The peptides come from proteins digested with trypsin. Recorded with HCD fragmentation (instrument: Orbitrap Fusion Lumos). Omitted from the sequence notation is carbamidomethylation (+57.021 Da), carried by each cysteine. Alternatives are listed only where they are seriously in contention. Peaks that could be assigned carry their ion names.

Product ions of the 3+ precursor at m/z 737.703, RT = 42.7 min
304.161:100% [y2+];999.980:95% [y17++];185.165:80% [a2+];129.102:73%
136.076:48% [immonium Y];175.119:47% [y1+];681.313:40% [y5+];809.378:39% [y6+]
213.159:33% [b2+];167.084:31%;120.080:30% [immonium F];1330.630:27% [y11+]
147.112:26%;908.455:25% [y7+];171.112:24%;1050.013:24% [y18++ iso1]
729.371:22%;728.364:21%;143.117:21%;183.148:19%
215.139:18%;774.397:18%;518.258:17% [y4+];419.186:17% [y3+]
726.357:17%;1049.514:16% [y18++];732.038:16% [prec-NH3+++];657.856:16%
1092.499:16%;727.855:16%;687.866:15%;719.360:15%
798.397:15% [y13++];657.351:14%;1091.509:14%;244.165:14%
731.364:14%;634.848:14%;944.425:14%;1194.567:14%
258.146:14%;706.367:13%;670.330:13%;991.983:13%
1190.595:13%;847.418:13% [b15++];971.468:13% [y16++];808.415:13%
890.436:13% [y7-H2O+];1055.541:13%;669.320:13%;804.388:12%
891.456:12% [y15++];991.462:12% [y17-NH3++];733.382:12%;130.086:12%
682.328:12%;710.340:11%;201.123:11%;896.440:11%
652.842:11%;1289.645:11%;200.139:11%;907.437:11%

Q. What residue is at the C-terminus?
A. Arginine, written R.

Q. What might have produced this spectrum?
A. IVGCSVHKGFAFVQYVN(+0.98)ER
Estimated confidence: 0.99

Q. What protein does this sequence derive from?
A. Heterogeneous nuclear ribonucleoproteins C1/C2 (HNRNPC, P07910), residues 43 to 61.